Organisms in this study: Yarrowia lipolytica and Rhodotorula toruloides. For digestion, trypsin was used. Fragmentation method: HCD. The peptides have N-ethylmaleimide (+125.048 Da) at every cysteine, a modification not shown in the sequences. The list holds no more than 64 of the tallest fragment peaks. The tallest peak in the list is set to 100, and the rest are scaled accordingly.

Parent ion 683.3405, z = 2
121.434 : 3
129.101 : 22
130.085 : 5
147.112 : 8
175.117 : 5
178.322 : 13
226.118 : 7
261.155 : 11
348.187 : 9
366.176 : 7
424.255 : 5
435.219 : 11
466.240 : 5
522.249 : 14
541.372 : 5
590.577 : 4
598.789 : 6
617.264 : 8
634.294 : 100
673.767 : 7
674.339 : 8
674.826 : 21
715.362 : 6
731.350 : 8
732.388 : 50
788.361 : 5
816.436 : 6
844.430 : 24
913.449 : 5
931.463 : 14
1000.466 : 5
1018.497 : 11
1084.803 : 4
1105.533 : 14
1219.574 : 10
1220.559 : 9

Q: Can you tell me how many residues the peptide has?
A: Residues: 12.

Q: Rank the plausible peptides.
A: RQSFDPLSSSNK
Conf.: almost certain

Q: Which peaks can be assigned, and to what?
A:
mz,ion
129.101,y1-H2O
130.085,y1-NH3
147.112,y1
261.155,y2
348.187,y3
366.176,b6++
435.219,y4
466.240,b8++
522.249,y5
617.264,b5-NH3
634.294,b5
674.339,precursor-H2O++
674.826,precursor-NH3++
715.362,y7-NH3
731.350,b6
732.388,y7
816.436,a7
844.430,b7
913.449,b8-H2O
931.463,b8
1018.497,b9
1105.533,b10
1219.574,b11

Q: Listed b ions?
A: b5, b6, b7, b8, b9, b10 and b11.

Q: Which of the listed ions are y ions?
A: y1, y2, y3, y4, y5 and y7.

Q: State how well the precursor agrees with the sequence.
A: Calculation gives m/z 683.3415, hence an error of -1.5 ppm.